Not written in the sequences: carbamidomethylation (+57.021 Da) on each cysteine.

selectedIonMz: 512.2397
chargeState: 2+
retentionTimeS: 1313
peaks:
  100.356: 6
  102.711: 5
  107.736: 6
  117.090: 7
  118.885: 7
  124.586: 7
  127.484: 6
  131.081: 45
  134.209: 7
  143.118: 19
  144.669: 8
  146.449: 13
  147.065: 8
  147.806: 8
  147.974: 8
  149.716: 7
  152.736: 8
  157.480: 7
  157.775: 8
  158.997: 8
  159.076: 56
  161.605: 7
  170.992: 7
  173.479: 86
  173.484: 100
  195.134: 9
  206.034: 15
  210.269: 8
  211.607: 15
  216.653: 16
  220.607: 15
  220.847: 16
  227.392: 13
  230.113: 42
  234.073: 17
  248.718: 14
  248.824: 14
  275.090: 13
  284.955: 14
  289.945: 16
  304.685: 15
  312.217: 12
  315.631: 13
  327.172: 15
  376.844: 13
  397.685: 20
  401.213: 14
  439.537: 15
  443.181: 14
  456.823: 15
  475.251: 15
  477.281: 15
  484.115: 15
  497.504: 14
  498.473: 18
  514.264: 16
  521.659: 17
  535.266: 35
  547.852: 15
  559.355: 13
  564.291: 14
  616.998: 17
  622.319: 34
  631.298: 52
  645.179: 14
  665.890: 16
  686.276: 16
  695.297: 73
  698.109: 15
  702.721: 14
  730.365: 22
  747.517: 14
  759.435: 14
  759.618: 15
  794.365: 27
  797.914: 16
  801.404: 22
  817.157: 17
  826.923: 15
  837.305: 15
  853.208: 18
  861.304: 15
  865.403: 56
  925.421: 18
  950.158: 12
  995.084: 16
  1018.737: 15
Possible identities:
  SAAVCNVM[+15.9949]R: 98%
Chemical formula: C39H70N14O14S2
Calculated monoisotopic mass: 1022.4637 Da
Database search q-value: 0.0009
Organism: Chlamydomonas reinhardtii
Precursor neutral mass: 1022.465 Da
Fragment matches: a2 131.081; b2 159.076; b3 230.113; y6++ 397.685; y4 535.266; y5-CH4SO 631.298; y5 695.297; y6-CH4SO 730.365; y6 794.365; y7-CH4SO 801.404; y7 865.403

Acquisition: Organism of origin: Chlamydomonas reinhardtii. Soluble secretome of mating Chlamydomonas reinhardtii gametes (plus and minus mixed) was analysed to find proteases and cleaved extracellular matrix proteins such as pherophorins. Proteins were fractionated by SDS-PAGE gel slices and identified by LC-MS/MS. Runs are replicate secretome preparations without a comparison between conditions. Sample details: material: soluble secretome of mating gametes; extract: SDS-PAGE gel slice, tryptic digest. Enzyme: trypsin. Measured on Orbitrap Fusion (HCD).